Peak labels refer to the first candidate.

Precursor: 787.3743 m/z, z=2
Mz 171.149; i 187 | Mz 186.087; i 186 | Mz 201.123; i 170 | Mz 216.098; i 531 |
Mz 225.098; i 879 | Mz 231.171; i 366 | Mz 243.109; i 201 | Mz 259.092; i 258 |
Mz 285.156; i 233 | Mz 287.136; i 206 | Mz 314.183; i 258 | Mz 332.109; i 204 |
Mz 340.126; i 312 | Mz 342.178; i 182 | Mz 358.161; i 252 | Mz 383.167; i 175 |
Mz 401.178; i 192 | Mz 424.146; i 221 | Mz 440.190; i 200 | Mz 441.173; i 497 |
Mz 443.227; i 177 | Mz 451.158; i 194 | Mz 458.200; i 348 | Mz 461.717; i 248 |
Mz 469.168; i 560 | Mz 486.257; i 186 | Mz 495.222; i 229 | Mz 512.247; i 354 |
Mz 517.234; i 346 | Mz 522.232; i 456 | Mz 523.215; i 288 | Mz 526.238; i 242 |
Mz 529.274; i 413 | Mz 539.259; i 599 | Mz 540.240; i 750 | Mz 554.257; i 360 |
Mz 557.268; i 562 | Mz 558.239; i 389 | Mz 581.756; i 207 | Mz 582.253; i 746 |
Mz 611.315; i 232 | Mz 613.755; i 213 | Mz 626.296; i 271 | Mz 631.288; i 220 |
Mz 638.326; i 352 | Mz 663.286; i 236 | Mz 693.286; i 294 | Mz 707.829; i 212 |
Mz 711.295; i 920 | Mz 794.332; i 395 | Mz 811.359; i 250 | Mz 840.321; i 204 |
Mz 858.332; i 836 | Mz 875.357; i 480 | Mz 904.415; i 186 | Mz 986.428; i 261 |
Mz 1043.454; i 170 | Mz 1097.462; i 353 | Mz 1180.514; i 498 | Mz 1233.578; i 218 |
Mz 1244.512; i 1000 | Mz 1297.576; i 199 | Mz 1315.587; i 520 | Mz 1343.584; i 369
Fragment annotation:
b2	225.098
y2	231.171
internal SDE	332.109
b3	340.126
internal DEI	358.161
a4	441.173
b4-H2O	451.158
b4	469.168
internal KEEV	486.257
a5	554.257
b9 2+	558.239
b5	582.253
b10-H2O 2+	613.755
b11-H2O 2+	663.286
b6-H2O	693.286
b6	711.295
b7-CH4SO	794.332
b7-H2O	840.321
b7	858.332
b8	986.428
b9-H2O	1097.462
b10-CH4SO	1180.514
b10	1244.512
a11	1315.587
b11	1343.584
Peptide call: HSDEIEM[Oxidation]KEEVVL
ID confidence: secure, 99%
Mods: oxidation on M7
Calculated monoisotopic mass: 1572.7341 Da
Precursor mass error: -0.1 ppm
Explained intensity: 50%
Cleavages seen: 10 of 12
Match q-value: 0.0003
Protein match: DNA-directed RNA polymerases I and III subunit RPAC1 (rpac-40, Q9UAY9)
Order not shown by the fragments: H1-S2, V12-L13

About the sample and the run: The specimen is from Caenorhabditis elegans. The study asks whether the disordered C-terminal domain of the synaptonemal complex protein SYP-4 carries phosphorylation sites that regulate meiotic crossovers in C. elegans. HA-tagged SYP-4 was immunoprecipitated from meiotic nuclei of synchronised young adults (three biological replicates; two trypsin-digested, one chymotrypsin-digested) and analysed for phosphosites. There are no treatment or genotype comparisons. Sample details: strain: syp-4::ha(ie29); gfp::cosa-1(meIs8); genotype: HA-tagged SYP-4, GFP-tagged COSA-1; material: meiotic nuclei from germline; time: young adult (48 hours after L1); medium: peptone-enriched nematode growth medium with E. coli OP50; treatment: bait: anti-HA antibody (SYP-4::HA); extract: anti-HA immunoprecipitation, in-gel digestion. Digested with chymotrypsin.